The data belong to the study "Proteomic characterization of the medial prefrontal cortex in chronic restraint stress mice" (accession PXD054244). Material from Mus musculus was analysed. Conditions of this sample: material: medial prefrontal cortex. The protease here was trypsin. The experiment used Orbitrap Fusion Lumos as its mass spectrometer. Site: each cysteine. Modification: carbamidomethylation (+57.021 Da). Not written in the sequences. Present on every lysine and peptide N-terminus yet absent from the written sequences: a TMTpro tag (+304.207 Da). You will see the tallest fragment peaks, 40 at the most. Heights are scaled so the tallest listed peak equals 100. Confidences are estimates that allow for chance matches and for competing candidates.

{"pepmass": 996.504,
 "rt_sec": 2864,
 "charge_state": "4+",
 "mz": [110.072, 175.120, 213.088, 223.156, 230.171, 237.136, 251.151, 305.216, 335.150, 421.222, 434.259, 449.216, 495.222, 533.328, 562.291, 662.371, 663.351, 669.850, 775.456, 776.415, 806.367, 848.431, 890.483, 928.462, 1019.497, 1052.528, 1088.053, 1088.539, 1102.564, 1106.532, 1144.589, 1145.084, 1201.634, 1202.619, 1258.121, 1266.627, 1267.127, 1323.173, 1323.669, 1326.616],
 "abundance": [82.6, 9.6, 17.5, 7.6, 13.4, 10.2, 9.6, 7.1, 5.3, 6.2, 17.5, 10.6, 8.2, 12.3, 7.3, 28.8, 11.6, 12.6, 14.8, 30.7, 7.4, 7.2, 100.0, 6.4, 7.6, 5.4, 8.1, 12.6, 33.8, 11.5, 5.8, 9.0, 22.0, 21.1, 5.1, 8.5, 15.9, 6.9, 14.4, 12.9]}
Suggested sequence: EVELDPDVHLEDIADKTEGYSGADITNICR (prob. 99%)
Modified residues: only the fixed ones
Protein match: Katanin p60 ATPase-containing subunit A-like 1 (Katnal1, Q8K0T4)
Neutral mass: 3981.987 Da
Labelled peaks: {"imm H": 110.072, "y1": 175.120, "internal DP": 213.088, "internal HL-CO": 223.156, "internal VH": 237.136, "internal HL": 251.151, "cleaved tag": 305.216, "y2": 335.150, "b1": 434.259, "internal PDVH": 449.216, "internal HLED": 495.222, "b2": 533.328, "b3": 662.371, "b9(2+)": 669.850, "b4": 775.456, "y6": 776.415, "b12(2+)": 848.431, "b5": 890.483, "y9": 1019.497, "y16(2+)": 1052.528, "b7": 1102.564, "y10": 1106.532, "y18(2+)": 1144.589, "y18(2+) iso1": 1145.084, "b8": 1201.634, "y20(2+)": 1266.627, "y20(2+) iso1": 1267.127, "y21(2+)": 1323.173, "y21(2+) iso1": 1323.669, "y12": 1326.616}